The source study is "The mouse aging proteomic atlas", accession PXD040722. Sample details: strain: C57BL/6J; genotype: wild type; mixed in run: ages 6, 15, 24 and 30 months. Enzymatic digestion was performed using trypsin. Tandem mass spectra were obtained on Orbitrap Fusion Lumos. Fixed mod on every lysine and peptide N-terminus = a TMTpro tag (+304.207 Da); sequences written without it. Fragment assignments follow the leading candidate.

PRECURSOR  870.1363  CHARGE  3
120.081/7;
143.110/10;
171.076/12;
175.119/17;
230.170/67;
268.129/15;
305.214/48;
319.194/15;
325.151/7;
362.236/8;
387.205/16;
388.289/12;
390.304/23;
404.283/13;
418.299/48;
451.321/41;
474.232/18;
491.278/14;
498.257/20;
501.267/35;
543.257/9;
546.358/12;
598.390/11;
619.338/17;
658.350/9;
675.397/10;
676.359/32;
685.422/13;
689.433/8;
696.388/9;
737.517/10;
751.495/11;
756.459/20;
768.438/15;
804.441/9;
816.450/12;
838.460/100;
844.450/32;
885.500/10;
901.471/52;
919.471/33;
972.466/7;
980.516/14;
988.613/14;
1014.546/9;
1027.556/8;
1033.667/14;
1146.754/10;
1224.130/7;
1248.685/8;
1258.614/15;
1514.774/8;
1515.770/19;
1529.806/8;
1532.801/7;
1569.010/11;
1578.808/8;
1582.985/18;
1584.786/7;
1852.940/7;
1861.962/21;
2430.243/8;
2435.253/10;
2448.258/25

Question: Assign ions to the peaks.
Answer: cleaved tag (305.214), b(1) (418.299), y(1) (451.321), b(5) (919.471), a(1) (390.304), y(4) (756.459), y(3) (685.422), b(2) (546.358), y(2) (598.390), y(5) (885.500), b(3) (675.397), y(6) (1014.546), b(4) (804.441), F immonium (120.081), b(11) (1852.940)

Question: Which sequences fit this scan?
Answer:
  LQEEDGGKEEEASFK, 99%